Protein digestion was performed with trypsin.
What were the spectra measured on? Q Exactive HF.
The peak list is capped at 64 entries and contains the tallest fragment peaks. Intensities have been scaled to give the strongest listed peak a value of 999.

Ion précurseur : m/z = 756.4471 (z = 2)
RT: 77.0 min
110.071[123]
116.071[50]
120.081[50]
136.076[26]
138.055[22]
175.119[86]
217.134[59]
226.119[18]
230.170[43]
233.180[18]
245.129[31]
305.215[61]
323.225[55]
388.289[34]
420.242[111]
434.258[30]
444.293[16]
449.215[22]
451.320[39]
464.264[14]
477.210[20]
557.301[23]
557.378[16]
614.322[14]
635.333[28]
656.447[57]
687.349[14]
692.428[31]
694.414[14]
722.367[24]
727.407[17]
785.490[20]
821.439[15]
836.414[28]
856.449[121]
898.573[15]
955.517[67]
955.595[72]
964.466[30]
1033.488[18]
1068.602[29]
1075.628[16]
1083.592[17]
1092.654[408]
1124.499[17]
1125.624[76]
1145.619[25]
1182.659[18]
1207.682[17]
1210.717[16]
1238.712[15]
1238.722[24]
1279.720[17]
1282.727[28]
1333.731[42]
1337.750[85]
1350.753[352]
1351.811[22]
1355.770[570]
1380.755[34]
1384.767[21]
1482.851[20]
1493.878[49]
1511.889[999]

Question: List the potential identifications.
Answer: (tmtpro)-DHGLEVLGLVR - 0.99

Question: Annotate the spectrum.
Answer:
m/z 175.119: y1
m/z 444.293: y4
m/z 557.378: y5
m/z 656.447: y6
m/z 785.490: y7
m/z 898.573: y8
m/z 955.595: y9
m/z 1092.654: y10
m/z 420.242: b1
m/z 557.301: b2
m/z 614.322: b3
m/z 727.407: b4
m/z 856.449: b5
m/z 955.517: b6
m/z 1068.602: b7
m/z 1125.624: b8
m/z 1238.712: b9
m/z 1075.628: y10-17
m/z 1210.717: a9
m/z 1511.889: precursor
m/z 110.071: imm. H
m/z 305.215: intact tag